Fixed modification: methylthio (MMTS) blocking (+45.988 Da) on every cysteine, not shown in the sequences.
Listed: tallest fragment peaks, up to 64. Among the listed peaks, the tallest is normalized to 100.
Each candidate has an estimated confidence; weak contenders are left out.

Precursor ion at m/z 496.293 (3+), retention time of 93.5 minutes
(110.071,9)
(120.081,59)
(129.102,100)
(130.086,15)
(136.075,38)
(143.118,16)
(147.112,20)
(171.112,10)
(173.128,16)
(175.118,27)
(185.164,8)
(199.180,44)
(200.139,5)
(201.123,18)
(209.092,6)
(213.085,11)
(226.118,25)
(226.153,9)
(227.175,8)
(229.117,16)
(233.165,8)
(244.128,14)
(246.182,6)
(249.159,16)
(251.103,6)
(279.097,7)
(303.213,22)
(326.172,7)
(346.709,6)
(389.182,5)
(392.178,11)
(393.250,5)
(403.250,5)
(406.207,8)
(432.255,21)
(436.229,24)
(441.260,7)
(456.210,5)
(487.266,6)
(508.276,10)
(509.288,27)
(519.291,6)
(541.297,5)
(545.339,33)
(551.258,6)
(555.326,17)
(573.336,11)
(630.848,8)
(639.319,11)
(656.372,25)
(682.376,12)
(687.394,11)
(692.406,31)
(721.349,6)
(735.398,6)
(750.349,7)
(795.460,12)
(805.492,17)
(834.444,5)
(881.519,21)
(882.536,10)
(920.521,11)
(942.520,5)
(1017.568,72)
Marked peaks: [(1017.57, "y8"), (120.08, "F immonium"), (199.18, "a2"), (545.34, "y4"), (692.41, "y5"), (509.29, "y8 2+"), (175.12, "y1"), (303.21, "y2"), (432.26, "y3"), (201.12, "LD-CO internal"), (805.49, "y6"), (229.12, "LD internal"), (244.13, "DK internal"), (682.38, "b6"), (795.46, "b7"), (213.09, "PD internal"), (573.34, "y9 2+"), (920.52, "y7"), (687.39, "y11 2+"), (226.15, "KP internal"), (227.18, "b2"), (630.85, "y10 2+"), (326.17, "PDI internal"), (346.71, "y5 2+"), (942.52, "b8"), (403.25, "y6 2+"), (456.21, "DKPD internal")]
Candidates, best first:
1. LLDKPDIFLEKR [very strong]
Modifications: none; Formula: C69H115N17O19; Backbone bonds with an ion: 11 of 11; Protein: Vacuolar transporter chaperone 3 complex subunit 3 (VTC3, Q02725); Neutral mass: 1485.857 Da; Residues the ladder does not order: none

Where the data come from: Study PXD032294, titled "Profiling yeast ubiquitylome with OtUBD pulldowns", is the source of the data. This one is from Saccharomyces cerevisiae. Enzyme used for proteolysis: trypsin. Mass spectrometer: Q Exactive.